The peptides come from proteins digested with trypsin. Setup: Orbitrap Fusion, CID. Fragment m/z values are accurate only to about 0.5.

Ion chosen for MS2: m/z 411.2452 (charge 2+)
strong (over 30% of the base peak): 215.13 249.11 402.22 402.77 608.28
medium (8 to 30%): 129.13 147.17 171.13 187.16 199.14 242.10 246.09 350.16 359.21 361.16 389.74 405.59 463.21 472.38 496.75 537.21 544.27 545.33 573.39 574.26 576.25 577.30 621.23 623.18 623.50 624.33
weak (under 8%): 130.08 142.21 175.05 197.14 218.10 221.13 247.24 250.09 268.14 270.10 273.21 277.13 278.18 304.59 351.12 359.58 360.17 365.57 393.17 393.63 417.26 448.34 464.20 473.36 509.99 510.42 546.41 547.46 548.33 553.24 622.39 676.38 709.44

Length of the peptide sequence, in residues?
Peptide length = 7 residues.

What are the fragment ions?
y1+ (147.17), y2+ (246.09), y3+ (359.21), y4+ (472.38), y5+ (573.39), b2+ (249.11), b3+ (350.16), b4+ (463.21), b5+ (576.25), y1-H2O+ (129.13), a2+ (221.13), a5+ (548.33), precursor-H2O++ (402.22)

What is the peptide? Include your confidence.
[Gln->pyro-Glu]-QHTLLVK, almost certain